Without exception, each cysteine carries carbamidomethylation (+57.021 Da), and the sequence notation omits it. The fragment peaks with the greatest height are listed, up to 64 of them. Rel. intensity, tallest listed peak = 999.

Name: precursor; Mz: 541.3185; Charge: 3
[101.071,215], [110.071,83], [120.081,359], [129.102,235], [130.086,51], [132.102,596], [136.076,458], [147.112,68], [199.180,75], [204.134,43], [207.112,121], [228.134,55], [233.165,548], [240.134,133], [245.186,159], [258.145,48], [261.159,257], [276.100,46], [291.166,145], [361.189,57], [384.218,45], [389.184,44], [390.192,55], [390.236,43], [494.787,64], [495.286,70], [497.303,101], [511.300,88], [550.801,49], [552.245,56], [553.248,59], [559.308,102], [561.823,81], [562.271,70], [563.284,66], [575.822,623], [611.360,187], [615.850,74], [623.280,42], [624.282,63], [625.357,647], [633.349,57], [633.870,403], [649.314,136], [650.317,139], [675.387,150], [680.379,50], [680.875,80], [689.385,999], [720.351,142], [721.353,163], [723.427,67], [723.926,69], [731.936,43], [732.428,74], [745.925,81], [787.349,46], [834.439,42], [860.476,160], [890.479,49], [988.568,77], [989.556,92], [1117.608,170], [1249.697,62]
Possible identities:
1. FIEKPRHIEVQIL | 0.99
Elemental formula: C76H124N20O19
Calculated mass: 1620.9352 Da
Precursor mass error: -0.9 ppm
Organism: Homo sapiens
Observed mass: 1620.934 Da
Ions assigned:
689.385 → b11^2
625.357 → b10^2
575.822 → b9^2
132.102 → y1
233.165 → a2
120.081 → immonium F
261.159 → b2
101.071 → immonium Q
245.186 → y2
240.134 → internal EK-H2O
511.300 → b8^2
110.071 → immonium H
745.925 → b12^2
680.875 → b11-NH3^2
1249.697 → b10
633.349 → internal PRHIE
228.134 → internal VQ
680.379 → b11-H2O^2
258.145 → internal EK

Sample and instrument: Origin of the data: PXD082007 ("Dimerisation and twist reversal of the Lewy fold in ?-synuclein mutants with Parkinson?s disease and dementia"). The sample was obtained from Homo sapiens. Recorded for this sample: material: brain; extract: sarkosyl-insoluble fraction; method: label-free LC-MS/MS, Q Exactive Plus. Proteolytic enzyme: trypsin. Acquired with HCD fragmentation.